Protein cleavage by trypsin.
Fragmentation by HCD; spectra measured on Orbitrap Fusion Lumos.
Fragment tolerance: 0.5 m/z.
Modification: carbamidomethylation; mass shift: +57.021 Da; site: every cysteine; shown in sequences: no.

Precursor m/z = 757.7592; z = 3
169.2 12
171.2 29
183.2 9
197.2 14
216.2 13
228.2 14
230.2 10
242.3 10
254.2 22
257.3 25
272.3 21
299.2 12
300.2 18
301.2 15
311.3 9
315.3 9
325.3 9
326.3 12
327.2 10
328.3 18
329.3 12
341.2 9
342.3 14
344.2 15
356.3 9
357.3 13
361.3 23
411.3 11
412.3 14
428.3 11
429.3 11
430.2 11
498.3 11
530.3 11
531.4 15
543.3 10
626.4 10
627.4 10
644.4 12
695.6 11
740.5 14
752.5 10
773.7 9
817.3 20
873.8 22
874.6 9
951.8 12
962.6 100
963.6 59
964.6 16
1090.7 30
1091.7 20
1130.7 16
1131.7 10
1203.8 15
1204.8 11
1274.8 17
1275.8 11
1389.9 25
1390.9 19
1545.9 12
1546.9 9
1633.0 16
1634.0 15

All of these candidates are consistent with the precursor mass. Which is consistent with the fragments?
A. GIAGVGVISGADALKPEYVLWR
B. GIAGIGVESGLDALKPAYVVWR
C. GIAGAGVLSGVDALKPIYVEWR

C; GIAGAGVLSGVDALKPIYVEWR. The b and y ion matches total 10 for A, 7 for B and 17 for C.

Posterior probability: 0.99
Identified fragments:
171.2 b2
242.3 b3
299.2 b4
342.3 a5
344.2 y2-NH3
361.3 y2
752.5 y5
773.7 y13++
817.3 y14++
873.8 y15++
951.8 y17++
962.6 y7
963.6 y7 isotope
1090.7 y8
1091.7 y8 isotope
1203.8 y9
1204.8 y9 isotope
1274.8 y10
1275.8 y10 isotope
1389.9 y11
1390.9 y11 isotope
1545.9 y13
1546.9 y13 isotope
1633.0 y14
1634.0 y14 isotope